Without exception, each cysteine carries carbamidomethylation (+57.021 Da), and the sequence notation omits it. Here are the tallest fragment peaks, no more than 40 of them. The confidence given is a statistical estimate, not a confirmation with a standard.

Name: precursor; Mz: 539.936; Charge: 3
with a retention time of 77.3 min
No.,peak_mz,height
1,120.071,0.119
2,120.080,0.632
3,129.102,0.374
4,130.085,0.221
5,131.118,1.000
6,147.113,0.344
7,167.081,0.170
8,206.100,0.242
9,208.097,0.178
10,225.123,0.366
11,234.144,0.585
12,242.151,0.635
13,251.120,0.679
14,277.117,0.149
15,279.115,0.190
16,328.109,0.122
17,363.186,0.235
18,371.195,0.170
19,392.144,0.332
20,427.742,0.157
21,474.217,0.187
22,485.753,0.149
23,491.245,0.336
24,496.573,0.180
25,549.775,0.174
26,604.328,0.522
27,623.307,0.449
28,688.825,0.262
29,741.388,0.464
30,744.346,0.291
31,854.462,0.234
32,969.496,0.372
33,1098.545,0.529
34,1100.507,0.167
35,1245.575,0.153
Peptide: LQMFEDLHIQESK
Estimated probability: 0.99
Backbone bonds with an ion: 11 of 12 | Organism: Homo sapiens | Cleavage: one end was not made by the enzyme
Explained peaks:
- 120.080: immonium F
- 129.102: y1-H2O
- 130.085: y1-NH3
- 147.113: y1
- 225.123: b2-NH3
- 234.144: y2
- 242.151: b2
- 251.120: int MF-CO
- 277.117: int FE
- 279.115: int MF
- 363.186: y3
- 371.195: y6(2+)
- 392.144: int FED
- 427.742: y7(2+)
- 474.217: y4-NH3
- 491.245: y4
- 549.775: y9(2+)
- 604.328: y5
- 623.307: y10(2+)
- 688.825: y11(2+)
- 741.388: y6
- 744.346: y12-NH3(2+)
- 854.462: y7
- 969.496: y8
- 1098.545: y9

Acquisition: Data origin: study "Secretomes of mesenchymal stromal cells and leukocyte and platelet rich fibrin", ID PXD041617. Sample species: Homo sapiens. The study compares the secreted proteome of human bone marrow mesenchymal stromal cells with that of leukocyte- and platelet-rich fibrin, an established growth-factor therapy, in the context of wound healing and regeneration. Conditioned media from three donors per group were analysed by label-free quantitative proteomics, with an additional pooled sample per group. Recorded for this sample: material: L-PRF conditioned medium; extract: conditioned medium, 3 kDa ultrafiltration. For digestion, trypsin was used. The spectra come from LTQ Orbitrap Elite, and fragmentation was by HCD.